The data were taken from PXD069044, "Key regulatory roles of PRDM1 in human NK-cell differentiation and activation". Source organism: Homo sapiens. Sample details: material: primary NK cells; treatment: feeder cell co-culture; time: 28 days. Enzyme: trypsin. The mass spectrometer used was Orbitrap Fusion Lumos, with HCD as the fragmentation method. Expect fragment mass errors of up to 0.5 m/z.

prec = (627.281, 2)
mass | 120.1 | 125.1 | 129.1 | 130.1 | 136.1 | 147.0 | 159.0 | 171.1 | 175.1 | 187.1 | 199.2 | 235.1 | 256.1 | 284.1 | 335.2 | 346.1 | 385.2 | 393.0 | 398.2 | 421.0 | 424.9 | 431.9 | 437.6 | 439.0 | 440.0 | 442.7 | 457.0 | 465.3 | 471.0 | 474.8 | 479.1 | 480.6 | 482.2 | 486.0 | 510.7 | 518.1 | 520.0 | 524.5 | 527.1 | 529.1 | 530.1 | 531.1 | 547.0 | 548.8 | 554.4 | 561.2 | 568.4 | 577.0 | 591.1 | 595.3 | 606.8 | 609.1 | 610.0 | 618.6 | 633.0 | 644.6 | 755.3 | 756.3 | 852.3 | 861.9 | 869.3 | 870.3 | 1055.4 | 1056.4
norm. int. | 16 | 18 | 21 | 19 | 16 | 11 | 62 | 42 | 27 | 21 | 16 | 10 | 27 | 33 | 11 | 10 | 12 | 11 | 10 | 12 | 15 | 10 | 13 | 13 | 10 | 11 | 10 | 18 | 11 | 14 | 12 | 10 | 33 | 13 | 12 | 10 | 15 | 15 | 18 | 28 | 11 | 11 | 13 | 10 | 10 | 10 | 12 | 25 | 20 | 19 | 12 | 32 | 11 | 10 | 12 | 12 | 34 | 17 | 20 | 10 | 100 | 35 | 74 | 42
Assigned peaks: {"120.1": "immonium F", "159.0": "immonium W", "171.1": "a2", "175.1": "y1", "199.2": "b2", "335.2": "y2", "385.2": "b3", "482.2": "y3", "595.3": "y4", "755.3": "y5", "756.3": "y5 M+1", "869.3": "y6", "870.3": "y6 M+1", "1055.4": "y7", "1056.4": "y7 M+1"}
Peptide: TPWNC[Carbamidomethyl]IFC[Carbamidomethyl]R [99%]
Bond coverage: 7 of 8